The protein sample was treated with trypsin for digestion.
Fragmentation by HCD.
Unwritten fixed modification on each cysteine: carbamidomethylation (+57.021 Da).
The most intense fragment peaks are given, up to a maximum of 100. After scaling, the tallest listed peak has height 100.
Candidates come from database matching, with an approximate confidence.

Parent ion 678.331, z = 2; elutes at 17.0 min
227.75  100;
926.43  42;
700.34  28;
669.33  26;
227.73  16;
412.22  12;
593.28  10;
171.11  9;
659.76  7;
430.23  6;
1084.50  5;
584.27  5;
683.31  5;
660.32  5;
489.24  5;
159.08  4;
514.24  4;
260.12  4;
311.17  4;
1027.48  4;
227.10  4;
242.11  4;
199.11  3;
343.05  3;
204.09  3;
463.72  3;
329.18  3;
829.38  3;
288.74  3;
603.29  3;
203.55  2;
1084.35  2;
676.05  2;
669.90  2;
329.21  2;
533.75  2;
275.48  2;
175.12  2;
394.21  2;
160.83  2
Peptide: VATGTPEPNGGGGNK
Est. probability: 0.99
Elemental formula: C55H90N18O22
Backbone bonds with an ion: 8 of 14
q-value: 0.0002
Stretches of unproven order: V1-A2, G10-K15
Peaks accounted for: 489.24 (y6); 603.29 (y7); 700.34 (y8); 829.38 (y9); 926.43 (y10); 463.72 (y10^2+); 1027.48 (y11); 514.24 (y11^2+); 1084.50 (y12); 593.28 (y13^2+); 171.11 (b2); 329.18 (b4); 430.23 (b5); 683.31 (y8-NH3); 533.75 (y12-H2O^2+); 584.27 (y13-H2O^2+); 311.17 (b4-H2O); 412.22 (b5-H2O); 669.33 (precursor-H2O^2+); 159.08 (int TG); 199.11 (int TP); 227.10 (int PE); 242.11 (int TGT-H2O); 260.12 (int TGT)